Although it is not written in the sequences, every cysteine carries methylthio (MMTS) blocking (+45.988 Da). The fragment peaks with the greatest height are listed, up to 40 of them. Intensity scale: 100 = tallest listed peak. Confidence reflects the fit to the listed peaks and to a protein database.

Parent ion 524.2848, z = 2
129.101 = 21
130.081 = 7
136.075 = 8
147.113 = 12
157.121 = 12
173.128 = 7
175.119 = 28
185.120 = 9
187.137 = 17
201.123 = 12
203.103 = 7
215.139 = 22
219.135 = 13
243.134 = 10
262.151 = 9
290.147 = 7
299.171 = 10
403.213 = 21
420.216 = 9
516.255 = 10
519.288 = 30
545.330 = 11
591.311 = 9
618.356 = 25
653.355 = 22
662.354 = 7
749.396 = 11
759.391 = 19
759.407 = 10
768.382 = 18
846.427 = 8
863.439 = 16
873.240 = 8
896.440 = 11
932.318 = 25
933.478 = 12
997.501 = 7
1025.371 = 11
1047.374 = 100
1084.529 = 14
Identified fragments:
  175.119 y1
  262.151 y2
  420.216 y4
  519.288 y5
  618.356 y6
  749.396 y7
  863.439 y8
  299.171 b3
Call: LANMVVASSR (99%)
Modifications: none
Calculated monoisotopic mass: 1046.5543 Da
Matched intensity: 22%
Bonds covered: 7 of 9
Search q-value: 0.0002
Measured neutral mass: 1046.555 Da

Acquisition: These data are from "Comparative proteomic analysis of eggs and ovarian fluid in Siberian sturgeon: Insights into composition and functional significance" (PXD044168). Sampled organism(s): Acipenser baerii. Comparative proteomic study of eggs and ovarian fluid collected from the same five hormonally stimulated Siberian sturgeon females in the spawning season. The aim was to characterise the protein composition of both materials and identify differentially abundant proteins and their functions. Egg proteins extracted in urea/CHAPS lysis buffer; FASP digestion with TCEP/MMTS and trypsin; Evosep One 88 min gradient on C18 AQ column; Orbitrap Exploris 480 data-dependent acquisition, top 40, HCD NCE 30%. Proteolytic enzyme: trypsin. Analysis was carried out on Orbitrap Exploris 480.